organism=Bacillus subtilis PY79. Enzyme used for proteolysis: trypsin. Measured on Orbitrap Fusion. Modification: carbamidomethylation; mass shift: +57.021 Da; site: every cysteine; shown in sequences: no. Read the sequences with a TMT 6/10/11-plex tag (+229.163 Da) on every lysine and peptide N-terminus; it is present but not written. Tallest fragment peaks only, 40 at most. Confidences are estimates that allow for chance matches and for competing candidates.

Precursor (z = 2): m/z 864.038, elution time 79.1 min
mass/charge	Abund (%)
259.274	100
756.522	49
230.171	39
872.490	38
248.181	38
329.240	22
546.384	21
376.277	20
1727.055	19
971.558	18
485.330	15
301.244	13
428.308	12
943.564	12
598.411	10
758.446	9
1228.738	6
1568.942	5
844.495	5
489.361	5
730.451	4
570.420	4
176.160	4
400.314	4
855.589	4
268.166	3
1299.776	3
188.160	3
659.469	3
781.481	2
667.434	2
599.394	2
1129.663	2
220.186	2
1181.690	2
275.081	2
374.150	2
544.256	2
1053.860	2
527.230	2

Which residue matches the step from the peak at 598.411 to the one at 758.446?
Observed difference: 160.035. Matching residue: cysteine (C) with carbamidomethylation. Residue mass: 160.031.

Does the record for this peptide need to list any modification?
Modifications to report: none.

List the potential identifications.
VVGLCNVPIGIK
Chance of being right: 99%

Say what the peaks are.
230.171: tag ion
268.166: internal PIG
275.081: internal CN
301.244: a1+
329.240: b1+
374.150: internal CNV
376.277: y1+
400.314: a2+
428.308: b2+
485.330: b3+
489.361: y2+
546.384: y3+
570.420: a4+
598.411: b4+
659.469: y4+
730.451: a5+
756.522: y5+
758.446: b5+
844.495: a6+
855.589: y6+
872.490: b6+
943.564: a7+
971.558: b7+
1129.663: y8+
1181.690: b9+
1299.776: y10+

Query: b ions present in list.
b1, b2, b3, b4, b5, b6, b7 and b9.

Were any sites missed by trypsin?
Zero.

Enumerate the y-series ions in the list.
y1, y2, y3, y4, y5, y6, y8 and y10.

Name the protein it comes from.
Probable 6-phospho-beta-glucosidase (licH, P46320), residues 168 to 179.